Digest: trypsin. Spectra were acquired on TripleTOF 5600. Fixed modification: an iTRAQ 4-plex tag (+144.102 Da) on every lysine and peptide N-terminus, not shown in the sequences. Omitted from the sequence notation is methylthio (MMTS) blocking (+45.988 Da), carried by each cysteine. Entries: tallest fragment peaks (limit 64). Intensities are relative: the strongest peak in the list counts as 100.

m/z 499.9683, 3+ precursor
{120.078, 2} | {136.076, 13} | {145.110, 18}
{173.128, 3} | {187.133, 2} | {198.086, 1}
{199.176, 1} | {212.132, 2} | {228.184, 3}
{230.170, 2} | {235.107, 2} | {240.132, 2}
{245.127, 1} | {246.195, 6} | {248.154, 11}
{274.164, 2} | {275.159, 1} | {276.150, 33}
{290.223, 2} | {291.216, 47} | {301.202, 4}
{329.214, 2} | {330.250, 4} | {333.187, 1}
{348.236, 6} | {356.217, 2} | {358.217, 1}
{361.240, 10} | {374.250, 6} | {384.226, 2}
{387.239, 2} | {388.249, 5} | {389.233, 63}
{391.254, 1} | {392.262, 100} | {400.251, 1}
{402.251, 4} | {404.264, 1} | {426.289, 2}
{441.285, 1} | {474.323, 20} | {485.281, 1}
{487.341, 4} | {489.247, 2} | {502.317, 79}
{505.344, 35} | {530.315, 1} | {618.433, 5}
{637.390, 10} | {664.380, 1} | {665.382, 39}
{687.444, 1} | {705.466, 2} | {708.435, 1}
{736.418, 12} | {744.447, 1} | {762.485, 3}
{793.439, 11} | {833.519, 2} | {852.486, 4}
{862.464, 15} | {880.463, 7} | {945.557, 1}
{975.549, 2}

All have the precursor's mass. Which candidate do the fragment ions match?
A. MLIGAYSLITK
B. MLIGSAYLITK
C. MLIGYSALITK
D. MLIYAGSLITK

Choice D, MLIYAGSLITK. Matched fragment ions of the b and y series: 10 for A, 9 for B, 8 for C and 14 for D.

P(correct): 99%
Identified fragments: 291.216 is y1, 392.262 is y2, 505.344 is y3, 618.433 is y4, 705.466 is y5, 762.485 is y6, 833.519 is y7, 276.150 is b1, 389.233 is b2, 502.317 is b3, 665.382 is b4, 736.418 is b5, 793.439 is b6, 880.463 is b7, 374.250 is y2-H2O, 487.341 is y3-H2O, 301.202 is y4-NH3²⁺, 687.444 is y5-H2O, 862.464 is b7-H2O, 975.549 is b8-H2O, 248.154 is a1, 361.240 is a2, 474.323 is a3, 637.390 is a4, 235.107 is internal YA, 136.076 is imm(Y), 145.110 is cleaved tag